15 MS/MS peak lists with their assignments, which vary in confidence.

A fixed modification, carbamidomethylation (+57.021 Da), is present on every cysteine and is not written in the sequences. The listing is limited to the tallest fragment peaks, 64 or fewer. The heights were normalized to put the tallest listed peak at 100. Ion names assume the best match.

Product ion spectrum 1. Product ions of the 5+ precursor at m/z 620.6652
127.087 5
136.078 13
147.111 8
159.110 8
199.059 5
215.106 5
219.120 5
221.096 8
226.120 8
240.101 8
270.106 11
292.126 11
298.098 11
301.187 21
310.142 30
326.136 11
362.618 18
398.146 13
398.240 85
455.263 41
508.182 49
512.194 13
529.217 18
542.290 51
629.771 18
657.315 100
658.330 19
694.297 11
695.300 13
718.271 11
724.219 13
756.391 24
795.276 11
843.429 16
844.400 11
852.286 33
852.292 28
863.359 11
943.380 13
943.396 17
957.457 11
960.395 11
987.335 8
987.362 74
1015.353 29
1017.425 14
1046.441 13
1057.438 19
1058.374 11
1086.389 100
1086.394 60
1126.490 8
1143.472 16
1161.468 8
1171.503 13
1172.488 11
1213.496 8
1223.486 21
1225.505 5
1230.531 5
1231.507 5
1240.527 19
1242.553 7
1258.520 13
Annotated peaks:
- 147.11: y1 +K
- 301.19: y3 +PG
- 398.24: y4 +P
- 455.26: y5 +G
- 542.29: y6 +S
- 657.32: y7 +D
- 756.39: y8 +V
- 843.43: y9 +S
- 957.46: y11 +GG
- 298.10: b2 +HC
- 724.22: b5 +HCE
- 362.62: b5++
- 795.28: b6 +A
- 852.29: b7 +G
- 1015.35: b8 +Y
- 508.18: b8++
- 1086.39: b9 +A
- 1213.50: b22-NH3++
- 270.11: a2
- 987.36: a8
- 310.14: int. PPD
- 529.22: int. PDCR
- 136.08: imm(Y)
Assignment: HCHCEAGYAPPDCRYPGNGGSVDSGPPGK (confidence 99%)
Formula: C128H187N41O44S3; Theoretical neutral mass: 3098.2818 Da; Precursor mass error: +2.5 ppm; Residues whose order the peaks leave open: H1-C2, H3-E5, P10-N18, P27-G28

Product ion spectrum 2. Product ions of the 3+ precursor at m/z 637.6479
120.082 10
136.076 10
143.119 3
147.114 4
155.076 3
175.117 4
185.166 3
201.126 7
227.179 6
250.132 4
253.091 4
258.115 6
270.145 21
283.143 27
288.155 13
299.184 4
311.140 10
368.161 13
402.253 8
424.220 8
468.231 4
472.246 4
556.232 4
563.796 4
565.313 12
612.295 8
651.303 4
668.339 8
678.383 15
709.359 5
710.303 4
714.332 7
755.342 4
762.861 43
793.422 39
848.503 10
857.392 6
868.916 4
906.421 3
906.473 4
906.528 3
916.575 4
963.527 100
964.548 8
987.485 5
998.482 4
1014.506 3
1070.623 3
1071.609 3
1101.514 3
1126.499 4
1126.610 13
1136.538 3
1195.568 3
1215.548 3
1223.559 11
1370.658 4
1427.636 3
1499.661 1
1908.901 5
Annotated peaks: no ion series assigned
Assignment: no confident match

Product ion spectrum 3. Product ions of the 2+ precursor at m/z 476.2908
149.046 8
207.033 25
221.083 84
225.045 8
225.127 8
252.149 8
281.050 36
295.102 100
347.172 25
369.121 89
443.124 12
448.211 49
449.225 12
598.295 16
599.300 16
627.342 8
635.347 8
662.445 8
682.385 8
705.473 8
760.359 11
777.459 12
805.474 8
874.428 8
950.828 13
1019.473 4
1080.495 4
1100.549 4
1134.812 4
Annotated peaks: no ion series assigned
Assignment: no reliable match

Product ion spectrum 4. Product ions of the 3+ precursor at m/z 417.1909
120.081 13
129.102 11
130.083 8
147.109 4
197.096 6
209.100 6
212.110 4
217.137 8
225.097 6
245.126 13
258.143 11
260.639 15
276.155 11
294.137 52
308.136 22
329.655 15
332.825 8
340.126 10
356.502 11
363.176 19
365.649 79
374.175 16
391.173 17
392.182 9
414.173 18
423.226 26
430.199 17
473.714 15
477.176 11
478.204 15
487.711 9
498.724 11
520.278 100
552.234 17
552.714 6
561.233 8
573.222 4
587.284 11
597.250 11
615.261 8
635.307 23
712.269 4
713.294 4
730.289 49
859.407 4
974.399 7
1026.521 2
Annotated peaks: no ion series assigned
Assignment: no reliable match

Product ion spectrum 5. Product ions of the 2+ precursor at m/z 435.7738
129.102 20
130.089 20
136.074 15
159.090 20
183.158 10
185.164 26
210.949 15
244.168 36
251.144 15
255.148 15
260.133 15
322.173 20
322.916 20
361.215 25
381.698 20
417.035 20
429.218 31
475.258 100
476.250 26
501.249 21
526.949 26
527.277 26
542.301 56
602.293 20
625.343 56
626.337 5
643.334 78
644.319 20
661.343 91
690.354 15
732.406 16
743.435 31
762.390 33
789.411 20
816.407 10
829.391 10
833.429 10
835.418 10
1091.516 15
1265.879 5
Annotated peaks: no ion series assigned
Assignment: unidentified

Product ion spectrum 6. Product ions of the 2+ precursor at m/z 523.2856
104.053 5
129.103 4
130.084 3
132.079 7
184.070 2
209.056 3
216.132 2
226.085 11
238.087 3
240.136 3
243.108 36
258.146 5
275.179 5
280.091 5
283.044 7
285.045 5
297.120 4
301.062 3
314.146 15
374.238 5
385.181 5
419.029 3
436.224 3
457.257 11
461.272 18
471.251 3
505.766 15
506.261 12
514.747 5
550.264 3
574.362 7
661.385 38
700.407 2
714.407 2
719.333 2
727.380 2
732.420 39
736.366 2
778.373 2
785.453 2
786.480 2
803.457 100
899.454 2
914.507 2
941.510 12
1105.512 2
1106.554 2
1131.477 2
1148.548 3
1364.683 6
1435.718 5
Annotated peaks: no ion series assigned
Assignment: unidentified

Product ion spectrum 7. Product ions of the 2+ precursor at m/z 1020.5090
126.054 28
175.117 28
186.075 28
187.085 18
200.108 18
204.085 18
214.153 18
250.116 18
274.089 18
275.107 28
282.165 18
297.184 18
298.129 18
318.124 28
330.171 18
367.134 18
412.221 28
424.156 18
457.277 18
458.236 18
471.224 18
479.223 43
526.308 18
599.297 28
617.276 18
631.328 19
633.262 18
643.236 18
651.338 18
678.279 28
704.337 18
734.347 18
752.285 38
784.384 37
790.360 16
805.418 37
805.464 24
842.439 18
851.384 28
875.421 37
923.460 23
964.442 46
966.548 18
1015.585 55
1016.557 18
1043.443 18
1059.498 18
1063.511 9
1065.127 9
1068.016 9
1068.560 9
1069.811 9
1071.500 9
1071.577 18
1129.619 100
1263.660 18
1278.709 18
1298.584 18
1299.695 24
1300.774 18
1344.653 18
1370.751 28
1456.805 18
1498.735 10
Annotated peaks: no ion series assigned
Assignment: unidentified

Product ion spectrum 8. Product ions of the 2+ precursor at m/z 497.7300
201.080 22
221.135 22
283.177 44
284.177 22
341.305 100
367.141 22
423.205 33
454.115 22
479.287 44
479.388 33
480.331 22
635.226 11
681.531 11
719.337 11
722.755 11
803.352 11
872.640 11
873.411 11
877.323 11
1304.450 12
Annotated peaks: no ion series assigned
Assignment: not identified

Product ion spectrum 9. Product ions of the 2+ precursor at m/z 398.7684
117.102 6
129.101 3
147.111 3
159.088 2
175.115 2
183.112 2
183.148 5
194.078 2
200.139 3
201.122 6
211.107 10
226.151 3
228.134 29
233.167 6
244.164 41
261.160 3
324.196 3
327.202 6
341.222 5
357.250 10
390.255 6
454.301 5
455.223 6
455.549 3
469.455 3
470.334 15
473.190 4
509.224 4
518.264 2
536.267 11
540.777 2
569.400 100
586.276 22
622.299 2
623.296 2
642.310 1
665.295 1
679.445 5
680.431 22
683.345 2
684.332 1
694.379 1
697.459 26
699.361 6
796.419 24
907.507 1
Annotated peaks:
- 147.11: y1 +K
- 244.16: y2 +P
- 357.25: y3 +L
- 470.33: y4 +I
- 569.40: y5 +V
- 697.46: y6 +Q
- 228.13: b2 +VQ
- 327.20: b3 +V
- 129.10: y1-H2O
- 680.43: y6-NH3
- 211.11: b2-NH3
- 200.14: a2
- 390.26: precursor-NH3++
- 454.30: int. QVIL
Assignment: VQVILPK (confidence 95%)
Formula: C38H69N9O9; Theoretical neutral mass: 795.5218 Da; Precursor mass error: +0.5 ppm; Residues whose order the peaks leave open: none

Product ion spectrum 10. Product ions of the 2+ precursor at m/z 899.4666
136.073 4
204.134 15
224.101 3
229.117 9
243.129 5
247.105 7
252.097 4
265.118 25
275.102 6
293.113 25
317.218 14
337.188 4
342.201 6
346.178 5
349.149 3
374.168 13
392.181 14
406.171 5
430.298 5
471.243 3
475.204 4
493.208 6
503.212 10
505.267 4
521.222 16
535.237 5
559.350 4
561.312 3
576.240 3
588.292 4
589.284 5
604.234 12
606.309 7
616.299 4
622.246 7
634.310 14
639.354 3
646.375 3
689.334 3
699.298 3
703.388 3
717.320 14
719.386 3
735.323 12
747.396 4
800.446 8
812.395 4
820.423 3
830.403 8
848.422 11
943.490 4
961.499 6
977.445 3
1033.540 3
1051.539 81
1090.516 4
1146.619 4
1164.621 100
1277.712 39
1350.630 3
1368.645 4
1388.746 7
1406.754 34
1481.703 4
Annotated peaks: no ion series assigned
Assignment: no confident match

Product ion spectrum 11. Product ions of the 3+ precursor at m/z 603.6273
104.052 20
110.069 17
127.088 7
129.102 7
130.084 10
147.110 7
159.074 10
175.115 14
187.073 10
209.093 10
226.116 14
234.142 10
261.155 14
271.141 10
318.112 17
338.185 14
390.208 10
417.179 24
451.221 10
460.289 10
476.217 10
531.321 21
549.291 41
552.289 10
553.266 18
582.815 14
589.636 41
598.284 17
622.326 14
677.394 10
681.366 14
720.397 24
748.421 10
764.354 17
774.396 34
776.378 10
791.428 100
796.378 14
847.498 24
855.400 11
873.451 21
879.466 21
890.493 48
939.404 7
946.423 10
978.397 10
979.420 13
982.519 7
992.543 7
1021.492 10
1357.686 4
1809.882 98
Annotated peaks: no ion series assigned
Assignment: unidentified

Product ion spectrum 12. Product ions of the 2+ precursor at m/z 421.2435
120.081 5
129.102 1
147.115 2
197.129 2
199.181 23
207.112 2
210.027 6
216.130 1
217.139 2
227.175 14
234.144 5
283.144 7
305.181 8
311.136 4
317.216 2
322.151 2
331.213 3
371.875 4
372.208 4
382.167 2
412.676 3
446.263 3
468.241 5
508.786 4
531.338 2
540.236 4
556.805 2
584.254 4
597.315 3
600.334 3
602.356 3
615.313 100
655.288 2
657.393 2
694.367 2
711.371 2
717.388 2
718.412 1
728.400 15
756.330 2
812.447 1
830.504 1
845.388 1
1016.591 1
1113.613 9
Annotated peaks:
- 147.12: y1 +K
- 234.14: y2 +S
- 305.18: y3 +A
- 468.24: y4 +Y
- 615.31: y5 +F
- 728.40: y6 +I
- 227.18: b2 +LI
- 129.10: y1-H2O
- 216.13: y2-H2O
- 711.37: y6-NH3
- 199.18: a2
- 120.08: imm(F)
Assignment: LIFYASK (confidence 98%)
Formula: C42H64N8O10; Theoretical neutral mass: 840.4745 Da; Precursor mass error: -2.5 ppm; Residues whose order the peaks leave open: none

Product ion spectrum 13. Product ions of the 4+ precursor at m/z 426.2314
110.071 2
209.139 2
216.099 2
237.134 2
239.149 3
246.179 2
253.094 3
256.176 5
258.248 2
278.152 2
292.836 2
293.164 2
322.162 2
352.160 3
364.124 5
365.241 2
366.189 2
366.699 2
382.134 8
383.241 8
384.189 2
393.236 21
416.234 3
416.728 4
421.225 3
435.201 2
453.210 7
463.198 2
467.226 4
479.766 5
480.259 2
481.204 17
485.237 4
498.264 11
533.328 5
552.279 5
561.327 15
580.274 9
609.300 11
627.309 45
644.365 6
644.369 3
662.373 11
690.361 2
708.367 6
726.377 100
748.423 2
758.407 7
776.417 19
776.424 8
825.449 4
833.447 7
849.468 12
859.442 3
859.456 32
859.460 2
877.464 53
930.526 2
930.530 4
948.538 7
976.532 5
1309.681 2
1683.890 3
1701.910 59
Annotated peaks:
- 498.26: y3 +WHR
- 627.31: y4 +E
- 726.38: y5 +V
- 825.45: y6 +V
- 609.30: y4-H2O
- 708.37: y5-H2O
- 110.07: imm(H)
Assignment: IVLNPNEPVVEWHR (confidence 70%)

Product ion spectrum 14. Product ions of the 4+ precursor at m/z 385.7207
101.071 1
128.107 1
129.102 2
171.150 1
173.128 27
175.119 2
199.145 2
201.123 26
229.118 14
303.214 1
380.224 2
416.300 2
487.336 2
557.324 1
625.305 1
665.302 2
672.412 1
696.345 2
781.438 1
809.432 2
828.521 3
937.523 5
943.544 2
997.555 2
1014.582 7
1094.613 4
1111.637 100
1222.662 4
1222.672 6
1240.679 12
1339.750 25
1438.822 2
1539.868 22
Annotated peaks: no ion series assigned
Assignment: unassigned

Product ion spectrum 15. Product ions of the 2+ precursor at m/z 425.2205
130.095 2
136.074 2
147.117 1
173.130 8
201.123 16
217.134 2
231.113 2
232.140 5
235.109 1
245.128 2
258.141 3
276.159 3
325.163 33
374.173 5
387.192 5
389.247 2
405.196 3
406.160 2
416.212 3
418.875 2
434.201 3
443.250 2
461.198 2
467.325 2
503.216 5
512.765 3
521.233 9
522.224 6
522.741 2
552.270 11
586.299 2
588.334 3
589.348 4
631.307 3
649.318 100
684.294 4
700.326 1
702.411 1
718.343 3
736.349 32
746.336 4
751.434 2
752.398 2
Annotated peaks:
- 276.16: y2 +EK
- 405.20: y3 +E
- 552.27: y4 +F
- 649.32: y5 +P
- 325.16: y5++
- 736.35: y6 +S
- 201.12: b2 +IS
- 258.14: y2-H2O
- 387.19: y3-H2O
- 631.31: y5-H2O
- 718.34: y6-H2O
- 173.13: a2
- 416.21: precursor-H2O++
- 217.13: int. PF-CO
- 245.13: int. PF
- 374.17: int. PFE
- 406.16: int. FEE
- 503.22: int. PFEE
Assignment: ISPFEEK (confidence 90%)
Formula: C39H60N8O13; Theoretical neutral mass: 848.4280 Da; Precursor mass error: -1.8 ppm; Residues whose order the peaks leave open: E6-K7

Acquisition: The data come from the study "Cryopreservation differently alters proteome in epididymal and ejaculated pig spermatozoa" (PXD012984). The biological material was derived from Sus scrofa domesticus. The sample: material: spermatozoa. Proteolysis: trypsin. Mass spectrometer used: TripleTOF 5600.